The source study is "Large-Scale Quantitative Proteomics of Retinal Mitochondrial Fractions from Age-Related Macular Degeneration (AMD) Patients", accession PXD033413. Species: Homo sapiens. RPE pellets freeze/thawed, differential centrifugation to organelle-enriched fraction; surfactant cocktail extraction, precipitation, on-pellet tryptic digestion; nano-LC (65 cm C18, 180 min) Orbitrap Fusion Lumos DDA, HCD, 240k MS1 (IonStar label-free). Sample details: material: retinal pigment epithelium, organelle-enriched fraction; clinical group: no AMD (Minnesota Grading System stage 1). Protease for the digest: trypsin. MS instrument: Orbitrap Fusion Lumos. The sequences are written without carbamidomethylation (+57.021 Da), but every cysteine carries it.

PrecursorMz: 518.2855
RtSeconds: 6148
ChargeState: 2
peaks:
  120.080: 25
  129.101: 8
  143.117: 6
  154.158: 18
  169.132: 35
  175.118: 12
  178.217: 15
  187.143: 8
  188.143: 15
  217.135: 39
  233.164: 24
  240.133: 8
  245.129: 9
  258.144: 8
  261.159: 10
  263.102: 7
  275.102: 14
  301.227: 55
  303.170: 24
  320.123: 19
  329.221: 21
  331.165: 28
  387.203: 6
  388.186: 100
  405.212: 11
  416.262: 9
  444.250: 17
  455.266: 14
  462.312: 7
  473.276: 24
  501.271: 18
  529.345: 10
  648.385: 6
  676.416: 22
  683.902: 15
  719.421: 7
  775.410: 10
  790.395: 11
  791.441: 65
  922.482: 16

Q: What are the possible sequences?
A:
  LMDFLLQR (confidence 99%)

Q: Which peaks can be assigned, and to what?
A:
* 120.080 = imm. F
* 175.118 = y1
* 217.135 = a2
* 245.129 = b2
* 416.262 = y3
* 529.345 = y4
* 676.416 = y5
* 791.441 = y6
* 922.482 = y7

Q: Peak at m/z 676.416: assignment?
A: Assignment for m/z 676.416: y5, i.e. the last 5 residues (FLLQR), charge 1+.